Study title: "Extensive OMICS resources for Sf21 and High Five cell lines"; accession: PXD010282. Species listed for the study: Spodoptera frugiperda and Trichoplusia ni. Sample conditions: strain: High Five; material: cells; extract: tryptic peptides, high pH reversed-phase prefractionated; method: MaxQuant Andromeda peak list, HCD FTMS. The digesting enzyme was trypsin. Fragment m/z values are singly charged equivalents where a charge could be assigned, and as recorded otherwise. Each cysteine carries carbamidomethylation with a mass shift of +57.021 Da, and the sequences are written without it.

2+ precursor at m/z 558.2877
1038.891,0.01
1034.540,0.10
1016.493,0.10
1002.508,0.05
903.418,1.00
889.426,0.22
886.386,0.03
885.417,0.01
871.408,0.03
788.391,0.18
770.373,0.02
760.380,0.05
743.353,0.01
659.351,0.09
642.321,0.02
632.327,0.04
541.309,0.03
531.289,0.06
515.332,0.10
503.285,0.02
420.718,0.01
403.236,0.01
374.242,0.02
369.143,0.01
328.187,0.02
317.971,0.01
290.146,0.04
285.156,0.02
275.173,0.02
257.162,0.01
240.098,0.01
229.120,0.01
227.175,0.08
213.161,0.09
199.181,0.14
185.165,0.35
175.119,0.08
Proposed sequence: VIDEQQIDR
ID confidence: 99%
Modified residues: none | Share of listed intensity explained: 67% | Cleavages seen: 7 of 8
Peak identities: y7 at 903.418; a2 at 185.165; y6 at 788.391; y8 at 1016.493; b2 at 213.161; y5 at 659.351; y1 at 175.119; y4 at 531.289; y2 at 290.146; y7-NH3 at 886.386; y5-NH3 at 642.321; b3 at 328.187; y6-H2O at 770.373; internal ID at 229.120